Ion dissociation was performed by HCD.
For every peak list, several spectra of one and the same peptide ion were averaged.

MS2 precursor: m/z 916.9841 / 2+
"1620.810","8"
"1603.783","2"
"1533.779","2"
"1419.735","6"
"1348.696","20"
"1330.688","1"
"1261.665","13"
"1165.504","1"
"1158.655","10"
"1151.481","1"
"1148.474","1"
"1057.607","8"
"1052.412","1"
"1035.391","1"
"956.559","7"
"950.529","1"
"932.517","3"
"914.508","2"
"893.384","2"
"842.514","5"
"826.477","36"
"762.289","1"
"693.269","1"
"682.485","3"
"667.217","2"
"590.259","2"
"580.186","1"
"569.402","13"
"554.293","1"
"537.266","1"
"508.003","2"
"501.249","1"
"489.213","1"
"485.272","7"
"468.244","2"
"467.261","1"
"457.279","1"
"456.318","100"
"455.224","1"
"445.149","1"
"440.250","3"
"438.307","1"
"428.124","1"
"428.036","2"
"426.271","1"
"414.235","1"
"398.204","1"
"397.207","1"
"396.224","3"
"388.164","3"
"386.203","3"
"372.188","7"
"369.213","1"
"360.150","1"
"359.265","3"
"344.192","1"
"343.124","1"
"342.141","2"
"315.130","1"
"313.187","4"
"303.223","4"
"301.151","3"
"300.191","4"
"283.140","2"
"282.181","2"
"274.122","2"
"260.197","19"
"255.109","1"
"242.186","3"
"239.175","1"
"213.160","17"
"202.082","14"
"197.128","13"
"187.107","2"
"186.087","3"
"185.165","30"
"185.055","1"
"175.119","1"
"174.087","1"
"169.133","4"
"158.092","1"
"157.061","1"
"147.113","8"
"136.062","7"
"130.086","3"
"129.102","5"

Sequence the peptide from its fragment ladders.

The uncharged mass of the precursor at m/z 916.9841 (2+) is 1831.954 Da.

y ladder (C-terminus first), start = water + proton (19.018):
y1 147.113: +128.095 = K
y2 260.197: +113.084 = L/I
y3 359.265: +99.068 = V
y4 456.318: +97.053 = P
y5 569.402: +113.084 = L/I
y6 682.485: +113.083 = L/I
y? 842.514: +160.029 = possibly C + G (order not shown)
y? 956.559: +114.045 = N
y? 1057.607: +101.048 = T
y? 1158.655: +101.048 = T
y? 1261.665: +103.010 = C
y? 1348.696: +87.031 = S
y? 1419.735: +71.039 = A
y? 1533.779: +114.044 = N
y? 1620.810: +87.031 = S
Interval from the last y ion to the full peptide (MH+): 212.15 = possibly L/I + V (order not shown)

Start at 1.007 (a proton) and follow the b series from the N-terminus:
b2 213.160: +212.153 = possibly L/I + V (order not shown)
b3 300.191: +87.031 = S
b4 414.235: +114.044 = N
b5 485.272: +71.037 = A
b? 1151.481: +666.209 = a gap that this step does not resolve

Together the steps give <212.153>SNASCTTN<160.029>LLPVLK, with each open stretch written as its mass. Each L may be isoleucine.

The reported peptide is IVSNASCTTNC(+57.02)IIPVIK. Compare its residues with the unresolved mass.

IV weighs 212.152, for the gap of 212.153.
C(+57.02) weighs 160.031, for the gap of 160.029.
Total: 1831.954 Da calculated, 1831.954 Da from the precursor.

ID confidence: almost certain, 99%
What each peak is: y1-H2O (129.102) | y1-NH3 (130.086) | y1 (147.113) | int(NA-CO) (158.092) | int(PV-CO) (169.133) | int(SN-CO) (174.087) | a2 (185.165) | int(NA) (186.087) | int(VS) (187.107) | int(PV) (197.128) | int(SN) (202.082) | b2 (213.160) | y2-H2O (242.186) | y2 (260.197) | int(C(+57.02)I) (274.122) | b3-H2O (282.181) | int(VSN-H2O) (283.140) | b3 (300.191) | int(VSN) (301.151) | y3 (359.265) | int(SNAS) (360.150) | int(VSNA) (372.188) | int(NC(+57.02)I) (388.164) | b4-H2O (396.224) | b4-NH3 (397.207) | b4 (414.235) | y4-H2O (438.307) | y4 (456.318) | a5 (457.279) | b5-H2O (467.261) | b5-NH3 (468.244) | b5 (485.272) | int(TNC(+57.02)I) (489.213) | int(NC(+57.02)II) (501.249) | b6-H2O (554.293) | y5 (569.402) | y6 (682.485) | y7 (842.514) | y8 (956.559) | y9 (1057.607) | b11 (1151.481) | y10 (1158.655) | y11 (1261.665) | y12-H2O (1330.688) | y12 (1348.696) | y13 (1419.735) | y14 (1533.779) | y15-NH3 (1603.783) | y15 (1620.810)